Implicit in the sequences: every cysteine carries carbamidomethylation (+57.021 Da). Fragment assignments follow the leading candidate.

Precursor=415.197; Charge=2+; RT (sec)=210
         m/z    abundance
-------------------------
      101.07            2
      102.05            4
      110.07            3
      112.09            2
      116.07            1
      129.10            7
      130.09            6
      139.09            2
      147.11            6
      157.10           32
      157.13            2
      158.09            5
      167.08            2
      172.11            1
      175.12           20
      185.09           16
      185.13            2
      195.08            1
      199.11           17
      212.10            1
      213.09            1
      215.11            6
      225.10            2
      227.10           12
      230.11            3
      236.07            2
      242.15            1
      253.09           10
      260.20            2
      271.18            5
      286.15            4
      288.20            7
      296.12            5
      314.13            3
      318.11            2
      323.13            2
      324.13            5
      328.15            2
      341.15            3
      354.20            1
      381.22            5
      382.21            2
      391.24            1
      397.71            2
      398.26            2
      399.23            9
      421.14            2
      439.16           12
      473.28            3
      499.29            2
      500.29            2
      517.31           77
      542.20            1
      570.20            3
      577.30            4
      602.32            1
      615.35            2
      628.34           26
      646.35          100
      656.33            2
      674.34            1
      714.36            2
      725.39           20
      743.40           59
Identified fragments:
ion	m/z
imm. H	110.07
y1-H2O	129.10
y1-NH3	130.09
y1	147.11
a2	225.10
b2	253.09
y2	260.20
b3	324.13
y3	391.24
b4-H2O	421.14
b4	439.16
a5	542.20
b5	570.20
y5	577.30
y6	714.36
Leading candidate: DHADMLK
Confidence in the match: 0.90
Formula: C34H56N10O12S; Calculated monoisotopic mass: 828.3800 Da; Intensity explained: 12%; Bonds covered: 6 of 6; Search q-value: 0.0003

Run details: Proteolysis was carried out with trypsin. The mass spectrometer used for acquisition was Orbitrap Fusion Lumos.